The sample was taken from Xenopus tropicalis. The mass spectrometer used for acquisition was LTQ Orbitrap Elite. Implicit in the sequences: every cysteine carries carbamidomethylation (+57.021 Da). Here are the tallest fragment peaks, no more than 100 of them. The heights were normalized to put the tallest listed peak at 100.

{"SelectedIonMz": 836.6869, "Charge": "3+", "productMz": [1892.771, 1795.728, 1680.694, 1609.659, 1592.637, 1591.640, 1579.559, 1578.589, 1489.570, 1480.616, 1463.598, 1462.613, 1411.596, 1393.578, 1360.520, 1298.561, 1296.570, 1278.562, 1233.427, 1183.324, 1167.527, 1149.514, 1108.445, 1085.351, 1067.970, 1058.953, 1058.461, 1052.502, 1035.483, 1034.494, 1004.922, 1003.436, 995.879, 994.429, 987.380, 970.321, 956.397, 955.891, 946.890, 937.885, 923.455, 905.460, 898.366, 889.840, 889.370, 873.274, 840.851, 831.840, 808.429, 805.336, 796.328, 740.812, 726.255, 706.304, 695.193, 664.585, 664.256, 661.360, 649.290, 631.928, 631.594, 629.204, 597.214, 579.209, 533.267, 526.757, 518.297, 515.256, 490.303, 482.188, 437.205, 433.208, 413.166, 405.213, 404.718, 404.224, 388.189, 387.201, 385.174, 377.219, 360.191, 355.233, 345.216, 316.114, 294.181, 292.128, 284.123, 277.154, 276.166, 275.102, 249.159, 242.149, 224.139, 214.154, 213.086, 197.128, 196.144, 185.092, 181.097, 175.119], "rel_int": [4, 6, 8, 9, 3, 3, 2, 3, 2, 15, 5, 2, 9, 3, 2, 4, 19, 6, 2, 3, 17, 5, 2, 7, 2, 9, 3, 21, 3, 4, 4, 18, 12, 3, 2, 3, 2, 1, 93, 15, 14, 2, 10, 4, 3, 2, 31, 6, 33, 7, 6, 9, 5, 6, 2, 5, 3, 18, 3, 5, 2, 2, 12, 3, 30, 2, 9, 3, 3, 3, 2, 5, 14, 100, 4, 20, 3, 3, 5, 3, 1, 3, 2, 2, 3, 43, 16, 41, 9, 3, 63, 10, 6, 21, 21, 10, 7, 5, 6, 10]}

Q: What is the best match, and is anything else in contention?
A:
* IYQLPDAES(ph)DEDEDFKEQTR - 99%

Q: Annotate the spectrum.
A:
- b3, 405.213
- y16-H3PO4 2+, 946.890
- a2, 249.159
- internal-YQ, 292.128
- b2, 277.154
- y6, 808.429
- y14-H3PO4 2+, 840.851
- y4, 533.267
- internal-PD, 213.086
- y8, 1052.502
- internal-QL-CO, 214.154
- y3, 404.224
- y10, 1296.570
- y17-H3PO4 2+, 1003.436
- y5, 661.360
- y9, 1167.527
- internal-PDA, 284.123
- y12-H3PO4, 1480.616
- y7, 923.455
- internal-PDAE, 413.166
- y16 2+, 995.879
- y15-H3PO4 2+, 898.366
- internal-QL, 242.149
- y1, 175.119
- y12-H3PO4 2+, 740.812
- b4, 518.297
- y2, 276.166
- y11, 1411.596
- y13-H3PO4, 1609.659
- y14-H3PO4, 1680.694
- y13-H3PO4 2+, 805.336
- y10-H2O, 1278.562
- y11 2+, 706.304
- y15-H3PO4, 1795.728
- internal-PD-CO, 185.092
- y9-H2O, 1149.514
- y6 2+, 404.718
- y14 2+, 889.840
- y8-H2O, 1034.494
- y16-H3PO4, 1892.771
- y4-H2O, 515.256
- b3-H2O, 387.201
- y8-H2O isotope, 1035.483
- a4, 490.303
- y11-H2O, 1393.578
- a3, 377.219
- b3-NH3, 388.189
- y12, 1578.589
- y8 2+, 526.757
- internal-DAE, 316.114
- internal-PDAES(ph)D, 695.193

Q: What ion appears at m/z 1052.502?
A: Identity of m/z 1052.502: y8 - the last 8 residues (EDFKEQTR), charge 1+.

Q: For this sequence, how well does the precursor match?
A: Compared with the calculated m/z (836.6865), the error amounts to +0.5 ppm.

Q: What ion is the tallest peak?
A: m/z 405.213: b3, the first 3 residues (IYQ), charge 1+.